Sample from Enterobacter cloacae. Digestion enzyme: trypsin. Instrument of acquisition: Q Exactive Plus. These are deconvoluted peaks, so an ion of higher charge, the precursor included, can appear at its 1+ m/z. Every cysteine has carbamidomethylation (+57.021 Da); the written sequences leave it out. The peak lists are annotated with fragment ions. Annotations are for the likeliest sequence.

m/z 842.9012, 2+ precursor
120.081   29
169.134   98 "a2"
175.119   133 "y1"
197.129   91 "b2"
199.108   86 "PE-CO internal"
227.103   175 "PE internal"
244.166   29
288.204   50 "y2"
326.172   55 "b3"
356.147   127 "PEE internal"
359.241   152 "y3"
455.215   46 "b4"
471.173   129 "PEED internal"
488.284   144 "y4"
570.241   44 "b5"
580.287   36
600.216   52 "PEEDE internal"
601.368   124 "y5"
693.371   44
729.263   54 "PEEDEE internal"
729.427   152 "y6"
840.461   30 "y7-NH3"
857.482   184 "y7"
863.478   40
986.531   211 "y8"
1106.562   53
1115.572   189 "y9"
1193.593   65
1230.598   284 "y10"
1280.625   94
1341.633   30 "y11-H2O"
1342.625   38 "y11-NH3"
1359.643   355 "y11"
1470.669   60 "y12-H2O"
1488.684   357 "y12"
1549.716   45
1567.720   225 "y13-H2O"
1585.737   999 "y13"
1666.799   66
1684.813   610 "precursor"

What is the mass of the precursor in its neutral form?
Neutral mass = 2 × (m/z − 1.00728) = 1683.788 Da.

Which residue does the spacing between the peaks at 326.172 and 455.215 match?
Difference 129.043, in line with glutamate (E) (residue mass 129.043).

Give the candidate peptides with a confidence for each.
VPEEDEEQQLEALR [99%]

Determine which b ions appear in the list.
b2, b3, b4 and b5.

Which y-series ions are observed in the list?
y1, y2, y3, y4, y5, y6, y7, y8, y9, y10, y11, y12 and y13.